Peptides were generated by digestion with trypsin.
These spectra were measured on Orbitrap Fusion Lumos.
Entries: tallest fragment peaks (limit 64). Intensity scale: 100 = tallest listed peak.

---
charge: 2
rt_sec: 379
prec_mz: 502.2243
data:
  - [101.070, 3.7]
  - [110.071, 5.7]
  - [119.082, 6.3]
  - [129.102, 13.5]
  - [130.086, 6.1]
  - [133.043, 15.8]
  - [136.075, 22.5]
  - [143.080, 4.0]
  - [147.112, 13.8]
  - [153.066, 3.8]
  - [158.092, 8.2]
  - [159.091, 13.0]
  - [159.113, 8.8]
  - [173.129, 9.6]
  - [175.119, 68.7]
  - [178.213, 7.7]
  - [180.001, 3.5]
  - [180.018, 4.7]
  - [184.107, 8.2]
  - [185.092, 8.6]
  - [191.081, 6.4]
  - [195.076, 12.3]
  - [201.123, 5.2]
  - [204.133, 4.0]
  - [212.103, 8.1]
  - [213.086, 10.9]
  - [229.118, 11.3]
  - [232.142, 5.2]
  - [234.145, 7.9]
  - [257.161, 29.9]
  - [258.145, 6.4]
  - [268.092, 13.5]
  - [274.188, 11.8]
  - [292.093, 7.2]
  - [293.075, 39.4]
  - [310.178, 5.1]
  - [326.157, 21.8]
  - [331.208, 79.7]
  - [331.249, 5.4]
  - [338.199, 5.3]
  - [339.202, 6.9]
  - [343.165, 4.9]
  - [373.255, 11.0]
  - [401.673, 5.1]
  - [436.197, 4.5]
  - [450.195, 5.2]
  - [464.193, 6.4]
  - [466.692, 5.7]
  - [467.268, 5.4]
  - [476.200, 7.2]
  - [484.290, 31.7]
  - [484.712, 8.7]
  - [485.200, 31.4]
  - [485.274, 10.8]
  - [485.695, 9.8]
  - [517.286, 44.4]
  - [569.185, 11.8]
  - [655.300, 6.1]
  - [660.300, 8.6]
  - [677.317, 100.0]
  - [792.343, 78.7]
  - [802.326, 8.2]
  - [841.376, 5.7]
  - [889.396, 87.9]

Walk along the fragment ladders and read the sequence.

The precursor ion at m/z 502.2243 carries charge 2+, so its neutral mass is 1002.434 Da.

Here is the y series, read from the C-terminus and starting from water plus a proton (19.018):
y1 175.119: +156.101 = R
y2 274.188: +99.069 = V
y3 331.208: +57.020 = G
y4 517.286: +186.078 = W
y5 677.317: +160.031 = C(+57.02)
y6 792.343: +115.026 = D
y7 889.396: +97.053 = P
Step from the final y ion to the whole peptide (MH+): 114.05 = N

The peptide in the match is NPDC[Carbamidomethyl]WGVR, at 1002.434 Da by calculation.

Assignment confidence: 99%
Identified fragments: Imm-C(cam) at 133.043, y1-NH3 at 158.092, Imm-W at 159.091, y1 at 175.119, a2 at 184.107, int. PD-CO at 185.092, b2-NH3 at 195.076, b2 at 212.103, int. PD at 213.086, y2-NH3 at 257.161, y2 at 274.188, y3 at 331.208, y7-H2O^2 at 436.197, y4 at 517.286, y5 at 677.317, y6 at 792.343, y7 at 889.396